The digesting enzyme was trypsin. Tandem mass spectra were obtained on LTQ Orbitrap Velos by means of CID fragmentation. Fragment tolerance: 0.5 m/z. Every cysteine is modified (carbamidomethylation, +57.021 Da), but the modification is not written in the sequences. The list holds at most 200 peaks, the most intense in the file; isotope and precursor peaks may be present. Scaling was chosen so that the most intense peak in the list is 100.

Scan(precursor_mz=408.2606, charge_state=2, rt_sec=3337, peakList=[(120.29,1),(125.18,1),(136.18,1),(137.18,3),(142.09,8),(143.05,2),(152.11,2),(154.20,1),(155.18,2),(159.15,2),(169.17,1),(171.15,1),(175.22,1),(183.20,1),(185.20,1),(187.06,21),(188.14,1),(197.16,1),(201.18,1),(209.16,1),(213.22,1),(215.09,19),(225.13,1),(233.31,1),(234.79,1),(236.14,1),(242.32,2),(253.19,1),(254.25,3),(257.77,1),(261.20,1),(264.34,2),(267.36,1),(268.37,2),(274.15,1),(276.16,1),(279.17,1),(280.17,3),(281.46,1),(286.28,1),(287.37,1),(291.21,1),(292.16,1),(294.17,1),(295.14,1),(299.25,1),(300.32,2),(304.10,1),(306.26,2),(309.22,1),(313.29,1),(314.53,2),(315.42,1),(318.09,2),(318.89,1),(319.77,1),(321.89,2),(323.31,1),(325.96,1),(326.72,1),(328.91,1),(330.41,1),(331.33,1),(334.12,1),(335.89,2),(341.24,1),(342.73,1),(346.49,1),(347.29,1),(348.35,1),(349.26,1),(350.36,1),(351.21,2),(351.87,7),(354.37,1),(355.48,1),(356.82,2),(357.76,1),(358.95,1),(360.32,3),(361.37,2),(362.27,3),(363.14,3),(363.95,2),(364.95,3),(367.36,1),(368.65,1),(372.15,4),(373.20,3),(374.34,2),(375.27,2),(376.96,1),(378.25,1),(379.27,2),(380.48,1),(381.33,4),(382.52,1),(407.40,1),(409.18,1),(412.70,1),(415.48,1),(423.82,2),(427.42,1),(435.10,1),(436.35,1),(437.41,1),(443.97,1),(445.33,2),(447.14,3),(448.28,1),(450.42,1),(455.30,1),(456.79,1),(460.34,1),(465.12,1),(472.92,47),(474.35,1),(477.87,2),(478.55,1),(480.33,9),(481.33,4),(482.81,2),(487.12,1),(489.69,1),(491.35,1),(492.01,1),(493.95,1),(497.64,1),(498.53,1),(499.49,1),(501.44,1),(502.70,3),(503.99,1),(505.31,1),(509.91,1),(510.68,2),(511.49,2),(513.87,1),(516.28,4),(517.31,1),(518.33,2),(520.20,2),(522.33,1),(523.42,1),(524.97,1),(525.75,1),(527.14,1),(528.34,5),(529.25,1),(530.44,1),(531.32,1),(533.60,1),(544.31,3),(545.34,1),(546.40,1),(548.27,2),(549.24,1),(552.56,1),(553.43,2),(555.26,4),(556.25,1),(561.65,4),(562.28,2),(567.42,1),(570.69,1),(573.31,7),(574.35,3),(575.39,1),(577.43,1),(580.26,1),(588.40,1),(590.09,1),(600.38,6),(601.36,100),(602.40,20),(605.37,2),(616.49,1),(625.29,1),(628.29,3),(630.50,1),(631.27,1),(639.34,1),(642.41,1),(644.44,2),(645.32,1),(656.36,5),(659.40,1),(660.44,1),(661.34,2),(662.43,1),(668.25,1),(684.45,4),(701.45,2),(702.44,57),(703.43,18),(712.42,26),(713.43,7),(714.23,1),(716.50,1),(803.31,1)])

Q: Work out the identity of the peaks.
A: 155.18 is y1 +K(+8), 268.37 is y2 +I, 381.33 is y3 +I, 544.31 is y4 +Y, 601.36 is y5 +G, 702.44 is y6 +T, 215.09 is b2 +IT, 548.27 is b5 +GYI, 137.18 is y1-18, 684.45 is y6-18, 254.25 is b3-18, 187.06 is a2, 382.52 is y3 13C, 602.40 is y5 13C, 703.43 is y6 13C

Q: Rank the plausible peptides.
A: ITGYIIK(+8) (confidence 99%)